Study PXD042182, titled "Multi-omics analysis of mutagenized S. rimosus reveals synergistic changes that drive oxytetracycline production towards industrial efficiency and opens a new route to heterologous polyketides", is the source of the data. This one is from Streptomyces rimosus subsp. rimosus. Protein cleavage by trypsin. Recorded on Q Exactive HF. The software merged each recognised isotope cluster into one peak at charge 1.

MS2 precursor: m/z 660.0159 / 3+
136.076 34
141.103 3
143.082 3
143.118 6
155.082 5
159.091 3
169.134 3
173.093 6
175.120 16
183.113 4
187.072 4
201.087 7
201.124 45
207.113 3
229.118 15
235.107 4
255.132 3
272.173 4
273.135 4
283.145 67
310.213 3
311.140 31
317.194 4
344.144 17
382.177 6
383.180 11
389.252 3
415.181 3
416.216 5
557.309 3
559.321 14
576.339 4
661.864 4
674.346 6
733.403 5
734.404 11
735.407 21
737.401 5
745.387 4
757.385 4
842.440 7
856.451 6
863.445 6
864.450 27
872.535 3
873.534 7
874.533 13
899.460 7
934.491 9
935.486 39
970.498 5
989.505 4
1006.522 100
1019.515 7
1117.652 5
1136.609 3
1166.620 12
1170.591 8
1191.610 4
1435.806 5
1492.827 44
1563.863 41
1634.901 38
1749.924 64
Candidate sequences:
#1 DLDAAGLRPVAGPADLEAAR (prob. 99%)
Modifications: none | Mass error: -1.1 ppm | Explained intensity: 44% | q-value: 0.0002 | Protein match: ATPase family associated with various cellular activities (AAA) (SRIMR7_25160, A0ABY3Z588) | Organism: Streptomyces rimosus | Precursor neutral mass: 1977.026 Da | Order taken from the database: D1-L2, P9-V10, L16-E17
Peak assignments:
y1 +R	175.120
y3 +AA	317.194
y5 +LE	559.321
y6 +D	674.346
y7 +A	745.387
y8 +P	842.440
y9 +G	899.460
y10 +A	970.498
y12 +PV	1166.620
y13++ +R	661.864
y14 +L	1435.806
y15 +G	1492.827
y16 +A	1563.863
y17 +A	1634.901
y18 +D	1749.924
b2 +DL	229.118
b3 +D	344.144
b4 +A	415.181
b12	1136.609
a2	201.124
internal-AA	143.082
internal-GP	155.082
internal-EA-CO	173.093
internal-DA	187.072
internal-EA	201.087